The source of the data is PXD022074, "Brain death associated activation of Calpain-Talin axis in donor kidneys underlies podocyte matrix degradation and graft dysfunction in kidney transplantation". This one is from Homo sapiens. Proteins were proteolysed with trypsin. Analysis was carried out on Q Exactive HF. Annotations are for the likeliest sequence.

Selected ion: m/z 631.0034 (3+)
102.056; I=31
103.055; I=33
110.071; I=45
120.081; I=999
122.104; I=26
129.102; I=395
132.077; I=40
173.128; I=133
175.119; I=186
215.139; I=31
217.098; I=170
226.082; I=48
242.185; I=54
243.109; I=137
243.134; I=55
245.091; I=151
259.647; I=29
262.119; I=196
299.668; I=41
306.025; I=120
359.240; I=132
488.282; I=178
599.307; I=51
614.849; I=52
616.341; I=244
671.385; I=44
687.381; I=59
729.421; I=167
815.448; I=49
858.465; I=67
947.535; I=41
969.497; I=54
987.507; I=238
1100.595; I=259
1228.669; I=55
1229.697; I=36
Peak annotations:
- 175.119: y1 +R
- 359.240: y3 +AL
- 488.282: y4 +E
- 616.341: y5 +Q
- 729.421: y6 +L
- 858.465: y7 +E
- 987.507: y8 +E
- 1100.595: y9 +I
- 614.849: y10(2+) +K
- 671.385: y11(2+) +L
- 815.448: y14(2+) +NSS
- 262.119: b2 +FN
- 599.307: y5-NH3
- 299.668: y5-H2O(2+)
- 969.497: y8-H2O
- 245.091: b2-NH3
- 215.139: int(IE-CO)
- 242.185: int(LK)
- 243.134: int(IE)
- 102.056: imm E
- 120.081: imm F
Putative peptide: FNNSSLKIEELQEALR
Match probability: 99%
Calculated monoisotopic mass: 1889.9847 Da | Mass error: +1.9 ppm | Share of listed intensity explained: 71% | Bond coverage: 11 of 15 | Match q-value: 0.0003 | Protein: Protein Hook homolog 3 (HOOK3, Q86VS8) | Organism: Homo sapiens | Neutral mass: 1889.988 Da | Stretches of unproven order: F1-N2, N3-S5, A14-L15